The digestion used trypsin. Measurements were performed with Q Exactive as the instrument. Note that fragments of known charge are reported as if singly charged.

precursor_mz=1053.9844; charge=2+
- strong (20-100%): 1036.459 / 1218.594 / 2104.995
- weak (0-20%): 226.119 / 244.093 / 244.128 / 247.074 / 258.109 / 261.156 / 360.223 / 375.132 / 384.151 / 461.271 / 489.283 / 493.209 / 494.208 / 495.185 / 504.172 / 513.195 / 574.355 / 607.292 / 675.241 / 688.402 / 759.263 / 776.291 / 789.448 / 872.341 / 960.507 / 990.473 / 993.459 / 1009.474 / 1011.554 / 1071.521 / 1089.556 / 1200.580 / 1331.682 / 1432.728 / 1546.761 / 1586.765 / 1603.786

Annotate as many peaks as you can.
internal DQ 244.093
y2-NH3 244.128
b2 247.074
internal QE 258.109
y2 261.156
y3 360.223
b3 375.132
y4 461.271
b4 504.172
y5 574.355
b6 675.241
y6 688.402
b7-NH3 759.263
b7 776.291
y7 789.448
b8-NH3 872.341
y9 960.507
y10 1089.556
y11-H2O 1200.580
y11 1218.594
y12 1331.682
y13 1432.728
y14 1546.761
y15-NH3 1586.765
y15 1603.786

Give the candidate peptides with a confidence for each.
MDQEGNTIEEGNTNLTVNK (confidence 0.99)

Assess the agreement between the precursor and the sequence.
Error in ppm: +0.3 (calculated m/z 1053.9840).

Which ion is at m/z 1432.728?
The signal at m/z 1432.728 is annotated y13: the last 13 residues (TIEEGNTNLTVNK), charge 1+.

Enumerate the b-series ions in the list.
b2, b3, b4, b6 and b7.